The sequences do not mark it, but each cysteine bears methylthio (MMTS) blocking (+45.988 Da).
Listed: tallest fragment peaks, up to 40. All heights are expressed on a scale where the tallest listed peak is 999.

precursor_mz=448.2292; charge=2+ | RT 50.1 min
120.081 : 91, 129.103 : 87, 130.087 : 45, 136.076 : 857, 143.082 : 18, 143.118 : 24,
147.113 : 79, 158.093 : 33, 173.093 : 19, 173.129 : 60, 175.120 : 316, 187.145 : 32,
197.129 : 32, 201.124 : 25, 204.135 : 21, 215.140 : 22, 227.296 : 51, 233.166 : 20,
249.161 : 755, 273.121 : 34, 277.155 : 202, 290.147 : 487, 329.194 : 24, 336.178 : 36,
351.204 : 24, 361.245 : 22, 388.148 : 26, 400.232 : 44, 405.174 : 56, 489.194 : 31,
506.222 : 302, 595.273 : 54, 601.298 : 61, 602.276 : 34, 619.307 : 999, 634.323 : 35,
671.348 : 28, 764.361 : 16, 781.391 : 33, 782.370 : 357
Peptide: LYLTDDR
Estimated probability: 99%
Chemical formula: C39H62N10O14
Theoretical neutral mass: 894.4447 Da
Backbone bonds with an ion: 6 of 6
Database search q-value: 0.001
Fragment matches: {"imm(Y)": 136.076, "y1-NH3": 158.093, "y1": 175.120, "int(LT-CO)": 187.145, "int(LT-H2O)": 197.129, "int(LT)": 215.140, "a2": 249.161, "y2-NH3": 273.121, "b2": 277.155, "y2": 290.147, "y3-NH3": 388.148, "y3": 405.174, "y4-NH3": 489.194, "y4": 506.222, "y5-H2O": 601.298, "y5-NH3": 602.276, "y5": 619.307, "y6-H2O": 764.361, "y6": 782.370}

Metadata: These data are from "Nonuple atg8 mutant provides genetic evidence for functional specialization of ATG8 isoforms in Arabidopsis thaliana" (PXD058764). The origin of the sample is Arabidopsis thaliana. The sample: strain: Col-0; material: seedlings, 7-day-old; extract: streptavidin pull-down of biotinylated proteins, on-bead trypsin digest. Digestion protease: trypsin. For these measurements the instrument was Orbitrap Exploris 480 and fragmentation was done by HCD.